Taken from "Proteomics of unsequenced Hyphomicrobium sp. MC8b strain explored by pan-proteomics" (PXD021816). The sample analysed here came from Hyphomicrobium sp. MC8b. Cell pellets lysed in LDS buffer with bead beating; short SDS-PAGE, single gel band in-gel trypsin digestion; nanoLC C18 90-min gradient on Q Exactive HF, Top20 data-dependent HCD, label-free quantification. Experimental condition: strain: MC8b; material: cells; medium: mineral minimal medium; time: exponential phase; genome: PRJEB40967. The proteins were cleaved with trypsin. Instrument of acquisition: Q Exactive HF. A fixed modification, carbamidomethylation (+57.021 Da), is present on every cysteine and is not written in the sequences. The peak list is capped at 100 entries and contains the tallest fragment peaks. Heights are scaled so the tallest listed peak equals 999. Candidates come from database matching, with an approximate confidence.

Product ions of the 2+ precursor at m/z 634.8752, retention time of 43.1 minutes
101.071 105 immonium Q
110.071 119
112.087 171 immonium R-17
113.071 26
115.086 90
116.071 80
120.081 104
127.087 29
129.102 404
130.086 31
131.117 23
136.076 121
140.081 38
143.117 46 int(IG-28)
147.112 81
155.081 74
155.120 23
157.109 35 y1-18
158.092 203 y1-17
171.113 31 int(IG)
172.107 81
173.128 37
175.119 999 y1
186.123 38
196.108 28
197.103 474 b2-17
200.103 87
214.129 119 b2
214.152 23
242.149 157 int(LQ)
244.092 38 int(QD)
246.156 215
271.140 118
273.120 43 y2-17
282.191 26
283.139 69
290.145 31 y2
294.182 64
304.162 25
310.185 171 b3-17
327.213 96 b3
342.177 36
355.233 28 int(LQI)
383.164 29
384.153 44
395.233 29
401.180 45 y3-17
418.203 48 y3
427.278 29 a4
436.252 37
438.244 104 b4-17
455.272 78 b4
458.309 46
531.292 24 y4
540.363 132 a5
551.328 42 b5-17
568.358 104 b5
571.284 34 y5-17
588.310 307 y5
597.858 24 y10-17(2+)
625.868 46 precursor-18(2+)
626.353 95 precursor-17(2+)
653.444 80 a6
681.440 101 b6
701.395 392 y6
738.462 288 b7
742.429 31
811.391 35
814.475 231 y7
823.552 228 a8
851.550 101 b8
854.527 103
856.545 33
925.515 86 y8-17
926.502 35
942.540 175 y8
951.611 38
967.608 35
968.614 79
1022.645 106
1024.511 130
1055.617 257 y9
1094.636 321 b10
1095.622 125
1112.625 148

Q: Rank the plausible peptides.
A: GRLQIIGIQDR
Posterior probability: 0.99
Other possibilities: none found

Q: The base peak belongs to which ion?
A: The ion at m/z 175.119 is y1, corresponding to the last residue (R), charge 1+.

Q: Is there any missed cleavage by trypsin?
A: 1 skipped, after R2.

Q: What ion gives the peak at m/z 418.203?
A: The peak at m/z 418.203 is the ion y3, which here means the last 3 residues (QDR), charge 1+.